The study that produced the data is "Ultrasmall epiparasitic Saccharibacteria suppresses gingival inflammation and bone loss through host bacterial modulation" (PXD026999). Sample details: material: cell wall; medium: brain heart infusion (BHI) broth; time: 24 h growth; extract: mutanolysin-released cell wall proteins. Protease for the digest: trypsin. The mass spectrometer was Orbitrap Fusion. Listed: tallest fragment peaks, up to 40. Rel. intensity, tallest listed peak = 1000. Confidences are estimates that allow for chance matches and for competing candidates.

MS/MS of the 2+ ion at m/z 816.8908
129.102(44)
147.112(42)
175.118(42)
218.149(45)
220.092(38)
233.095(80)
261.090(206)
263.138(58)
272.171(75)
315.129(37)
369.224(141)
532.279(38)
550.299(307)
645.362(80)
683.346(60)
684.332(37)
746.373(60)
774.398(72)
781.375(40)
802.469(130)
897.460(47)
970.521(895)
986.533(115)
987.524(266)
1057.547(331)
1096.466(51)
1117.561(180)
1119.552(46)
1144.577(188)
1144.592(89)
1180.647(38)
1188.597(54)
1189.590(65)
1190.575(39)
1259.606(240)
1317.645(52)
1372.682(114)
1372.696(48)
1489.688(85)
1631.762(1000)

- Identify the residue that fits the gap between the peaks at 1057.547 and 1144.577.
  Between the peaks lies a gap of 87.030, matching serine (S), for which the residue mass is 87.032.

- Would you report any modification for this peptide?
  The answer is no.

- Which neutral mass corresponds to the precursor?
  1631.767 Da = 2 × (m/z − 1.00728).

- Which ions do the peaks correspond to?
  175.118 is y1 +R, 532.279 is y4 +DEL, 645.362 is y5 +I, 774.398 is y6 +E, 970.521 is y8 +PV, 1057.547 is y9 +S, 1144.577 is y10 +S, 1259.606 is y11 +D, 1372.696 is y12 +L, 261.090 is b2 +ME, 233.095 is a2

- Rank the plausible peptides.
  MELDSSPVEIDELR (confidence 99%)

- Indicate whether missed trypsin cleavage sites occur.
  No, none.